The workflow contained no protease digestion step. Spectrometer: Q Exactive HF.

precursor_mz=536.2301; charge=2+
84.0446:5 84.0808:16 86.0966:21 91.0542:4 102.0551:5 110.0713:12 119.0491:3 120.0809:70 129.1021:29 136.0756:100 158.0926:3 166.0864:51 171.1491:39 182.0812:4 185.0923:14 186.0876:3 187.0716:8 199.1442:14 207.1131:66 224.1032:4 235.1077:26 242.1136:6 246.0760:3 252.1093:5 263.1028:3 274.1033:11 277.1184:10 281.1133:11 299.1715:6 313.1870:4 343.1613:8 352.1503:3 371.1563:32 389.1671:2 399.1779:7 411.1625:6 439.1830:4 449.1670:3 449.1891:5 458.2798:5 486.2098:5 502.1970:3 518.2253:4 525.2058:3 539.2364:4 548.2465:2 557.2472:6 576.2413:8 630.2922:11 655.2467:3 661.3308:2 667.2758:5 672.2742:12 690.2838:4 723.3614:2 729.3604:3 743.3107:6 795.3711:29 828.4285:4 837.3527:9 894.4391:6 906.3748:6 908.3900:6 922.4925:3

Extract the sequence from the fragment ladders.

The precursor ion at m/z 536.2301 carries charge 2+, so its neutral mass is 1070.446 Da.

Start at 19.018 (water plus a proton) and follow the y series from the C-terminus:
y1 166.0864: +147.0686 = F
y2 281.1133: +115.0269 = D
y3 352.1503: +71.0370 = A
y4 439.1830: +87.0327 = S
y5 576.2413: +137.0583 = H
y6 690.2838: +114.0425 = N
y7 837.3527: +147.0689 = F
y8 908.3900: +71.0373 = A
Subtract the last y ion from the whole peptide (MH+): 163.06 = Y

In the b series, reading runs from the N-terminus and begins at a proton (1.007):
b2 235.1077: +234.1004 = a gap that fits A + Y, or F + S, or H + P (order open)
b(n) 906.3748: +671.2671 = unidentified residues
End of the b ladder to MH+ - H2O: 147.07 = F

So the match is YAFNHSADF, and its mass works out to 1070.446 Da.

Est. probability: 99%
Ions assigned: {"166.0864": "y1", "281.1133": "y2", "352.1503": "y3", "439.1830": "y4", "576.2413": "y5", "690.2838": "y6", "837.3527": "y7", "908.3900": "y8", "235.1077": "b2", "906.3748": "b8", "263.1028": "y2-H2O", "672.2742": "y6-H2O", "207.1131": "a2", "187.0716": "int AD", "252.1093": "int NH", "274.1033": "int SAD", "399.1779": "int FNH", "411.1625": "int HSAD", "486.2098": "int FNHS", "110.0713": "immonium H", "120.0809": "immonium F", "136.0756": "immonium Y"}